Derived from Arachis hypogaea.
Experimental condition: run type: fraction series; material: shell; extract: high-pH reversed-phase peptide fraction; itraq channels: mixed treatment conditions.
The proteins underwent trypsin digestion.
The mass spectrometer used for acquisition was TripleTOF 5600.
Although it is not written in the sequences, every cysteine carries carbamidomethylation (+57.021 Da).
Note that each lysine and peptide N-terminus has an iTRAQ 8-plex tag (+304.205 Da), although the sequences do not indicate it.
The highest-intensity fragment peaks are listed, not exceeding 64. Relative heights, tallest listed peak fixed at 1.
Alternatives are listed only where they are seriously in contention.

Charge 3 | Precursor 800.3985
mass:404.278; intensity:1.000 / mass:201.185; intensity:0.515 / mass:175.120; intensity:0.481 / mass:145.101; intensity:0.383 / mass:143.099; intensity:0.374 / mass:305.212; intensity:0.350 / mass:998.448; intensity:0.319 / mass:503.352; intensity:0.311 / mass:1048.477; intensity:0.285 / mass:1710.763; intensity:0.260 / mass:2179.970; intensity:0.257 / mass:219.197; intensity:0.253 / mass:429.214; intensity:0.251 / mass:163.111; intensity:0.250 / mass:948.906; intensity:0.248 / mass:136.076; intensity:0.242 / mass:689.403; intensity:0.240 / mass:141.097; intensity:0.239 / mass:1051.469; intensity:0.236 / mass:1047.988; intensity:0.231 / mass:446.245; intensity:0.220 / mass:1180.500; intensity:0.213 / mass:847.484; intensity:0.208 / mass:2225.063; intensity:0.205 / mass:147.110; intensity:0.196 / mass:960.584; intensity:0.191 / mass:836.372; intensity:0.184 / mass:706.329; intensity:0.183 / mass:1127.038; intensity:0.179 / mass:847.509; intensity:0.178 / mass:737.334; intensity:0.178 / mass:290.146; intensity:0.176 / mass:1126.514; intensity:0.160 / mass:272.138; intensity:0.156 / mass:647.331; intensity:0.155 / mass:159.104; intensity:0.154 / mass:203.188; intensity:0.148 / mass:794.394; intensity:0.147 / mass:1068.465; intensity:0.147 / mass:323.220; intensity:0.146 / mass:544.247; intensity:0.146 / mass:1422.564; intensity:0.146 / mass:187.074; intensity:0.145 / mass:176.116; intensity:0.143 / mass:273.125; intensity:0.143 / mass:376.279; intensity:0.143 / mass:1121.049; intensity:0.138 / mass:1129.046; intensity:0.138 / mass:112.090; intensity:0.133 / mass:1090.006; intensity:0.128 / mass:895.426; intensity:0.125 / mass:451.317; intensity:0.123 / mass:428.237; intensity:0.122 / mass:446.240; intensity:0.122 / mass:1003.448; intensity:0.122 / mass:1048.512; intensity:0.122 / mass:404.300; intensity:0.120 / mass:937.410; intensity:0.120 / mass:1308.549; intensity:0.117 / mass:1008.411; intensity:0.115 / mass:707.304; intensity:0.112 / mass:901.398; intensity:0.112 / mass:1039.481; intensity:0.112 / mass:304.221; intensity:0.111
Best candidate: VVGETGLNQENTEYDRDR, 99%
Chemical formula: C92[13C]7H159N30[15N]O38
Calculated monoisotopic mass: 2398.1667 Da
Mass error: +2.9 ppm
Bond coverage: 9 of 17
Observed mass: 2398.174 Da
Stretches of unproven order: G3-E4, T5-G6, N8-E10, N11-D15
Peak assignments:
175.12 y1
290.15 y2
446.25 y3
1068.47 y8
1710.76 y14
948.91 y16^2
998.45 y17^2
404.28 b1
503.35 b2
689.40 b4
847.48 b6
960.58 b7
2225.06 b17
272.14 y2-18
428.24 y3-18
429.21 y3-17
544.25 y4-17
706.33 y5-18
707.30 y5-17
937.41 y7-17
1180.50 y9-17
1308.55 y10-17
1422.56 y11-17
376.28 a1
794.39 prec-18^3
136.08 imm. Y
305.21 intact tag